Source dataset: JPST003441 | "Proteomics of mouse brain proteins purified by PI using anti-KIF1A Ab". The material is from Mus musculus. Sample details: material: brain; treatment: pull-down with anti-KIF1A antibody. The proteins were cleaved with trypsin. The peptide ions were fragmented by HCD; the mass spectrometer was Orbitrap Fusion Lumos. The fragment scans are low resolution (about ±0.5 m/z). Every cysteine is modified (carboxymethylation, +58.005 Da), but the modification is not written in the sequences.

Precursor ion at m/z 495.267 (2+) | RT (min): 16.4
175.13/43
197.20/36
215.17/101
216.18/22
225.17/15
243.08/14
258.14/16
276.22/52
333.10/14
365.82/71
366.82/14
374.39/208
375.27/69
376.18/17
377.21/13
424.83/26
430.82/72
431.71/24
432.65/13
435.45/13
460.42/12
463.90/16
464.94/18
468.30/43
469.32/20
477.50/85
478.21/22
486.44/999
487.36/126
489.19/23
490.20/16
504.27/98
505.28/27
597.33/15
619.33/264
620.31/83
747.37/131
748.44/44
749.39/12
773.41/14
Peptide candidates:
* ELKDEVTR: confident
Monoisotopic mass: 988.5189 Da
Organism: Mus musculus
Measured neutral mass: 988.519 Da
Stretches of unproven order: none
Peaks accounted for: 175.13 is y1, 276.22 is y2, 375.27 is y3, 504.27 is y4, 619.33 is y5, 747.37 is y6, 374.39 is y6²⁺, 430.82 is y7²⁺, 468.30 is b4-H2O, 215.17 is a2, 486.44 is precursor-H2O²⁺, 376.18 is y3 13C, 505.28 is y4 13C, 620.31 is y5 13C, 748.44 is y6 13C